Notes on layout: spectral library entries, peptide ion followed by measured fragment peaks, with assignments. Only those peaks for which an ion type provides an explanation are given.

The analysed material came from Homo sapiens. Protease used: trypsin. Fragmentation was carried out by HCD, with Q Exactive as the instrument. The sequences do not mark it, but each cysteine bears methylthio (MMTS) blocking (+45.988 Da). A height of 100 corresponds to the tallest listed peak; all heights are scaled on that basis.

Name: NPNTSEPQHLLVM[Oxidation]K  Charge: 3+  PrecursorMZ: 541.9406
(129.10 100.00) y1-H2O
(130.09 16.15) y1-NH3
(147.11 27.63) y1
(184.11 12.84) a2
(195.08 27.70) b2-NH3
(212.10 30.22) b2
(230.15 17.67) y2-CH4SO
(294.15 27.28) y2
(378.72 12.51) y6++
(393.22 12.03) y3
(442.30 10.82) y4-CH4SO
(459.28 25.18) y8-CH4SO++
(491.28 46.43) y8++
(506.30 21.30) y4
(546.79 10.24) y9-H2O++
(555.38 15.17) y5-CH4SO
(589.34 9.73) internal PQHLL
(619.38 20.12) y5
(649.84 9.62) y11++
(688.41 10.96) internal PQHLLV
(692.44 13.49) y6-CH4SO
(756.44 17.20) y6
(917.56 15.39) y8-CH4SO
(981.56 17.06) y8
How sure: 0.90